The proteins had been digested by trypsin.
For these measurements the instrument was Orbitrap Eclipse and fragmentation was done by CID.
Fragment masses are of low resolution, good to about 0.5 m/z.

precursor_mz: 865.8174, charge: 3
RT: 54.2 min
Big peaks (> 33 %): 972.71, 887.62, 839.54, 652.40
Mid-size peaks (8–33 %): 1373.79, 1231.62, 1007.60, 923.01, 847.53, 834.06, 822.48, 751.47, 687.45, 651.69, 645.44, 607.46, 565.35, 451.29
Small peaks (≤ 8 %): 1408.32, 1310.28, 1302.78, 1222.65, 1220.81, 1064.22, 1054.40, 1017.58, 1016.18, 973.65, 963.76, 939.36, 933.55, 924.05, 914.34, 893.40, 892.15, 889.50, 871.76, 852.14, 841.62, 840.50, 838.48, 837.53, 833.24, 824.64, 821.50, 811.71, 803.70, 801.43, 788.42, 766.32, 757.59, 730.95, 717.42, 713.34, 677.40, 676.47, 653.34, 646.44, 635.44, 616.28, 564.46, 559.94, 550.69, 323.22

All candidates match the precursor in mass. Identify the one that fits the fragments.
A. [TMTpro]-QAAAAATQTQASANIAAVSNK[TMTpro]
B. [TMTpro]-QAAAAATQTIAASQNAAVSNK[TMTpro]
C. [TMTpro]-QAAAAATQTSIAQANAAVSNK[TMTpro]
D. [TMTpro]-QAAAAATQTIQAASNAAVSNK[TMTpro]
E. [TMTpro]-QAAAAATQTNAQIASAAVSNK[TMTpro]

Option B: [TMTpro]-QAAAAATQTIAASQNAAVSNK[TMTpro]. For the b and y ions, the match counts are 11 for A, 16 for B, 12 for C, 13 for D and 11 for E.

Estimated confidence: near certain, 99%
Assignments: {"y1": 451.29, "y2": 565.35, "b10-H2O++": 607.46, "y3-NH3": 635.44, "b11++": 651.69, "y3": 652.40, "y3 iso1": 653.34, "b12++": 687.45, "b5": 717.42, "y4": 751.47, "b6": 788.42, "y5": 822.48, "b16++": 887.62, "b7": 889.50, "b17++": 923.01, "b18++": 972.71, "y7": 1007.60, "b19++": 1016.18, "b8": 1017.58, "y9": 1222.65, "b10": 1231.62, "b11": 1302.78, "b12": 1373.79}